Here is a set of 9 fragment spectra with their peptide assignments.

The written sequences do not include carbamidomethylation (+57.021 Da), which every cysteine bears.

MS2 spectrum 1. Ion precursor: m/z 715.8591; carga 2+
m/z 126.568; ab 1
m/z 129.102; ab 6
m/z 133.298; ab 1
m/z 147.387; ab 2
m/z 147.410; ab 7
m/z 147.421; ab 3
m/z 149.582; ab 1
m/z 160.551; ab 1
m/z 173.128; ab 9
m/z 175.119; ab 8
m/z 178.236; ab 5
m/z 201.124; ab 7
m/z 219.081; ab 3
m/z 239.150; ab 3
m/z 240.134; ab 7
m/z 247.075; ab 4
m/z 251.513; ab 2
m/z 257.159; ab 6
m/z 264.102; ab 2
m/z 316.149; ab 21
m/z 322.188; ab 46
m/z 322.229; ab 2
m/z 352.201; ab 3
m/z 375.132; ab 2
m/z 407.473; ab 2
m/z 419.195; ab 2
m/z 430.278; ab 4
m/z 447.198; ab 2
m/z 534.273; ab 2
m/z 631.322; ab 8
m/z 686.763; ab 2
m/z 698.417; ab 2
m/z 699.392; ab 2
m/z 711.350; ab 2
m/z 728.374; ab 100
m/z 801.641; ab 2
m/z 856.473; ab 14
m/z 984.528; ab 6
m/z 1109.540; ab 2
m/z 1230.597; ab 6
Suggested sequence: TVDMQKPPPDFR, 99%
Chemical formula: C63H99N17O19S
Share of listed intensity explained: 81%
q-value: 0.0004
Peak assignments: 173.128 = a(2); 175.119 = y(1); 201.124 = b(2); 219.081 = int. DM-CO; 247.075 = int. DM; 257.159 = int. QK; 316.149 = b(3); 322.188 = y(2); 375.132 = int. DMQ; 419.195 = a(4); 447.198 = b(4); 534.273 = y(4); 631.322 = y(5); 711.350 = y(6)-NH3; 728.374 = y(6); 856.473 = y(7); 984.528 = y(8); 1109.540 = b(10); 1230.597 = y(10)

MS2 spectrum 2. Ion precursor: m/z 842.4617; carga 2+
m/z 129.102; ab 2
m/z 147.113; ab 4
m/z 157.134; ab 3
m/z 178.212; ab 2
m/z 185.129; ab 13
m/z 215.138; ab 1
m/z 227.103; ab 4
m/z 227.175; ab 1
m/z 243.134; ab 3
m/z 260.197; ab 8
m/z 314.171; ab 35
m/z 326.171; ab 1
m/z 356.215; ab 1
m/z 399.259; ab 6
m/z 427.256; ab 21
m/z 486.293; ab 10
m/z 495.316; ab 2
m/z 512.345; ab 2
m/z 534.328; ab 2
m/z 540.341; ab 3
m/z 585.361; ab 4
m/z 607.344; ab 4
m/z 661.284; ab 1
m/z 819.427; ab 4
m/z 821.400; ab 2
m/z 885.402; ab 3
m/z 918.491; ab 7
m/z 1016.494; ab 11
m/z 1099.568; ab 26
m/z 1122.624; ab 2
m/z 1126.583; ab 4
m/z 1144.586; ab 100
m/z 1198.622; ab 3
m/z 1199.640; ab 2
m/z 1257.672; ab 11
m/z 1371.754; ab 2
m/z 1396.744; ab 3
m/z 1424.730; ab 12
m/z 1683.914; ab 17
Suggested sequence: LAELIPEVPDVPELK with a sodium ion in place of a proton (+21.982 Da) (unlocalised), 90%
Peak assignments: 129.102 = y(1)-H2O; 147.113 = y(1); 157.134 = a(2); 185.129 = b(2); 215.138 = int. EL-CO; 227.103 = int. PE; 227.175 = int. LI; 243.134 = int. EL; 260.197 = y(2); 314.171 = b(3); 326.171 = int. PEV; 399.259 = a(4); 427.256 = b(4); 486.293 = y(4); 512.345 = a(5); 540.341 = b(5); 585.361 = y(5); 819.427 = y(7); 918.491 = y(8); 1099.568 = b(10); 1126.583 = y(10)-H2O; 1144.586 = y(10); 1257.672 = y(11); 1396.744 = a(13); 1424.730 = b(13); 1683.914 = p

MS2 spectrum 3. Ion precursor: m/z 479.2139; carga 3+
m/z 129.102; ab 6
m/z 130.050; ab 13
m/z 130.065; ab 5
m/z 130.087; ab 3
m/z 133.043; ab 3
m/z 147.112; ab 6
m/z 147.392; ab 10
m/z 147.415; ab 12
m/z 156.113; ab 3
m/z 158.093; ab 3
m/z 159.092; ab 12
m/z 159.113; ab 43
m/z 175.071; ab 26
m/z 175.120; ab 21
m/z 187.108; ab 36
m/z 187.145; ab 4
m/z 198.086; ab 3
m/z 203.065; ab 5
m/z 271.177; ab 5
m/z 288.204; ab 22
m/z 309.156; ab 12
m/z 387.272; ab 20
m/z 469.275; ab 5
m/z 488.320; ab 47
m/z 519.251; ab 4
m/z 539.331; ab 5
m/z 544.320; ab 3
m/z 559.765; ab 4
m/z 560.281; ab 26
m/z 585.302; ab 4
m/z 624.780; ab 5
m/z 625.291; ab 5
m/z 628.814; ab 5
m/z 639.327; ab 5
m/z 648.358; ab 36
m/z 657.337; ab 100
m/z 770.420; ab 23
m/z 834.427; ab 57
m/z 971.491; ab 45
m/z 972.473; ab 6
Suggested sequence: DSNM[+15.9949]HWCTVLR as its M+1 isotope, 99%
Chemical formula: C59H91N19O19S2
Share of listed intensity explained: 47%
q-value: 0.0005
Protein: Uncharacterized protein C05D11.1-like (LOC113501061, A0A7E5WAX2)
Position in protein: 698-708
Peak assignments: 133.043 = imm(C(cam)); 158.093 = y(1)-NH3; 159.092 = imm(W); 175.071 = a(2); 175.120 = y(1); 203.065 = b(2); 271.177 = y(2)-NH3; 288.204 = y(2); 387.272 = y(3); 488.320 = y(4); 559.765 = y(8)++; 648.358 = y(5); 834.427 = y(6); 971.491 = y(7)

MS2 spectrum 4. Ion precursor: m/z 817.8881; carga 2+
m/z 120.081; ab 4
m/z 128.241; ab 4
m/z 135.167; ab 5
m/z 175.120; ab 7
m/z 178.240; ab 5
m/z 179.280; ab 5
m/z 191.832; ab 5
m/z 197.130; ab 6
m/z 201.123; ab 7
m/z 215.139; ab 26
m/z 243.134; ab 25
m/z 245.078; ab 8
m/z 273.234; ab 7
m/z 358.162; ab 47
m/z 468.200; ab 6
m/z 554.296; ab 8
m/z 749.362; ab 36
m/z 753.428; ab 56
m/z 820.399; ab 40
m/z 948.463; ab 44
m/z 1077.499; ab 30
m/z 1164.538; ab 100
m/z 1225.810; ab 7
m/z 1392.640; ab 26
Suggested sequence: IEDLSQ[+0.9840]QATMAAAER, 98%
Chemical formula: C66H111N19O27S
Share of listed intensity explained: 77%
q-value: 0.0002
Peak assignments: 175.120 = y(1); 201.123 = int. LS; 215.139 = a(2); 243.134 = b(2); 245.078 = int. ED; 358.162 = b(3); 749.362 = y(7); 820.399 = y(8); 948.463 = y(9); 1077.499 = y(10); 1164.538 = y(11); 1392.640 = y(13)

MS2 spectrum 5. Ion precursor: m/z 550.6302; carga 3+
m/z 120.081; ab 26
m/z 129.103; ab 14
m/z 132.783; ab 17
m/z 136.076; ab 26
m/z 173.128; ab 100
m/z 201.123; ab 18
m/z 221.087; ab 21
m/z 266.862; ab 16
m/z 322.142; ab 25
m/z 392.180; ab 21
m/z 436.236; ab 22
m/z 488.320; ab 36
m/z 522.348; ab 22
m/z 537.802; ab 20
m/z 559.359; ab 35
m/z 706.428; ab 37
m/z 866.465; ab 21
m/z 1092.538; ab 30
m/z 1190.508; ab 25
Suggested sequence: SILKDPECFASLLR as its M+1 isotope, 90%
Chemical formula: C73H121N19O22S
Share of listed intensity explained: 57%
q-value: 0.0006
Peak assignments: 120.081 = imm(F); 173.128 = a(2); 201.123 = b(2); 488.320 = y(4); 559.359 = y(5); 706.428 = y(6); 866.465 = y(7); 1092.538 = y(9)

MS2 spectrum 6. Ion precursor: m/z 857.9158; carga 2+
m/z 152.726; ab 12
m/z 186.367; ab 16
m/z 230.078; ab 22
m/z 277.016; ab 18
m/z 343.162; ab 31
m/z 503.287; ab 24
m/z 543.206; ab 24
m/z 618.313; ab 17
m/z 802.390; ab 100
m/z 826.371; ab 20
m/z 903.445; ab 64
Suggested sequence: NDLQQNVTPSN[+0.9840]QDIK, 85% / anything else, 15%
Chemical formula: C70H115N21O29
Share of listed intensity explained: 81%
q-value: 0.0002
Protein: Juvenile hormone esterase-like isoform X1 (LOC113498447, A0A7E5W0T6)
Position in protein: 455-469
Peak assignments: 230.078 = b(2); 343.162 = b(3); 503.287 = y(4); 543.206 = int. PSN[+0.9840]QD; 618.313 = y(5); 802.390 = y(7); 903.445 = y(8)

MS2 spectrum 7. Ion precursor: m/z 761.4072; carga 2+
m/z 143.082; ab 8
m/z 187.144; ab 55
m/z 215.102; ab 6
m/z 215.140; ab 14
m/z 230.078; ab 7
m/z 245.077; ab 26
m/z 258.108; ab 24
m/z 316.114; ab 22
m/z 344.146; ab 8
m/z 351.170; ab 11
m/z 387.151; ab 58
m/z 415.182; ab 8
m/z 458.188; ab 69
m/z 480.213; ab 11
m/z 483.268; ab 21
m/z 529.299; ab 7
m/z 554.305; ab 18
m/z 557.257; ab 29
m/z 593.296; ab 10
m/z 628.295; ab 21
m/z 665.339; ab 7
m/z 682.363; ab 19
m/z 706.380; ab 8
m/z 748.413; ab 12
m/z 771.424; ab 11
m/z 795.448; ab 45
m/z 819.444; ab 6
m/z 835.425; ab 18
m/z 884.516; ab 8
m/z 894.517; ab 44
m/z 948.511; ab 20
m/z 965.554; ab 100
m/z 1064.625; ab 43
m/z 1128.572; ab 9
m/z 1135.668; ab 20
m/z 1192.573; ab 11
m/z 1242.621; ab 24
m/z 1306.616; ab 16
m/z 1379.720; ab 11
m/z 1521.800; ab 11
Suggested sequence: [+43.0058]-VDEAVAVLQAHQAK, 90%
Chemical formula: C65H108N20O22
Share of listed intensity explained: 69%
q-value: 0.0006
Peak assignments: 143.082 = b(1); 245.077 = int. DE; 258.108 = b(2); 316.114 = int. DEA; 387.151 = b(3); 415.182 = int. DEAV; 458.188 = b(4); 483.268 = y(4); 554.305 = y(5); 557.257 = b(5); 628.295 = b(6); 665.339 = y(6)-NH3; 682.363 = y(6); 795.448 = y(7); 894.517 = y(8); 965.554 = y(9); 1064.625 = y(10); 1135.668 = y(11); 1379.720 = y(13); 1521.800 = p

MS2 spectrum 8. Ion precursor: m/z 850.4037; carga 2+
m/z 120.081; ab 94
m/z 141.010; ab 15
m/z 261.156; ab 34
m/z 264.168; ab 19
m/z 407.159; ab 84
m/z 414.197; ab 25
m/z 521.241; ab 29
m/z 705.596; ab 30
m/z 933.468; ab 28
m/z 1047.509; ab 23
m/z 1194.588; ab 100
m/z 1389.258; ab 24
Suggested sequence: SGFDVFNALDLMENK, 90%
Chemical formula: C75H114N18O25S
Share of listed intensity explained: 82%
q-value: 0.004
Protein: Glycylpeptide N-tetradecanoyltransferase (LOC118279516, A0A2H1WVX7)
Position in protein: 420-434
Peak assignments: 120.081 = imm(F); 261.156 = y(2); 407.159 = b(4); 414.197 = int. NALD; 521.241 = y(4); 933.468 = y(8); 1047.509 = y(9); 1194.588 = y(10)

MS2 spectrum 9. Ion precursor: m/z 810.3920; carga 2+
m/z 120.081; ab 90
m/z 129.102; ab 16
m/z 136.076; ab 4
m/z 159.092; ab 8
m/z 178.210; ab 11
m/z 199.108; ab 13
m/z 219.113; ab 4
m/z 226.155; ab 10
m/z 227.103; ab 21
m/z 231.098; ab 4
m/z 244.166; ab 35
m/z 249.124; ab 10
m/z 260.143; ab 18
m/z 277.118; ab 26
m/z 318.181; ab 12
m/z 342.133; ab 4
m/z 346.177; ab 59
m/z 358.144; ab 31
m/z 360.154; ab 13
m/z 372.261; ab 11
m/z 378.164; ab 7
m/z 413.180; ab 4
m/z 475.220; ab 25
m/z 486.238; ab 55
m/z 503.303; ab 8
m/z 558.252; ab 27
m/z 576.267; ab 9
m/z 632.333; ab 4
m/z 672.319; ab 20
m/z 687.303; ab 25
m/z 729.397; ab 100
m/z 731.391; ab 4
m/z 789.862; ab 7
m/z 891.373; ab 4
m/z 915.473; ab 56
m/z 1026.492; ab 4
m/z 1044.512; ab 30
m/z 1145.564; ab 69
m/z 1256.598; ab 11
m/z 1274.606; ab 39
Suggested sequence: [+27.9949]-VAFETEWPEMKPK, 90%
Chemical formula: C75H110N16O22S
Share of listed intensity explained: 94%
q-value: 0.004
Protein: glutathione transferase (LOC113497263, A0A7E5VWQ0)
Position in protein: 34-46
Peak assignments: 120.081 = imm(F); 129.102 = y(1)-H2O; 159.092 = imm(W); 199.108 = b(2); 219.113 = int. AF; 226.155 = y(2)-H2O; 227.103 = int. PE; 231.098 = int. ET; 244.166 = y(2); 249.124 = int. FE-CO; 260.143 = int. MK; 277.118 = int. FE; 318.181 = a(3); 346.177 = b(3); 358.144 = int. PEM; 360.154 = int. FET-H2O; 372.261 = y(3); 378.164 = int. FET; 413.180 = int. EWP; 475.220 = b(4); 486.238 = int. PEMK; 503.303 = y(4); 558.252 = b(5)-H2O; 576.267 = b(5); 632.333 = y(5); 687.303 = b(6)-H2O; 729.397 = y(6); 915.473 = y(7); 1026.492 = y(8)-H2O; 1044.512 = y(8); 1145.564 = y(9); 1256.598 = y(10)-H2O; 1274.606 = y(10)

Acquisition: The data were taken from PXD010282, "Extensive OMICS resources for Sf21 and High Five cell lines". Organisms in this study: Spodoptera frugiperda and Trichoplusia ni. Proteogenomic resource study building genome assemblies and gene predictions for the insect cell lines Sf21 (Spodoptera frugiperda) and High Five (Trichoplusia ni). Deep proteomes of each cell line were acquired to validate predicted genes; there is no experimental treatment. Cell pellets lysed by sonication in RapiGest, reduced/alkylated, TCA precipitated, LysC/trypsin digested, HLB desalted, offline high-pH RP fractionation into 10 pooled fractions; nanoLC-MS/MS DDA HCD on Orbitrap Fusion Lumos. Peptides were generated by digestion with trypsin. Note that fragments of known charge are reported as if singly charged.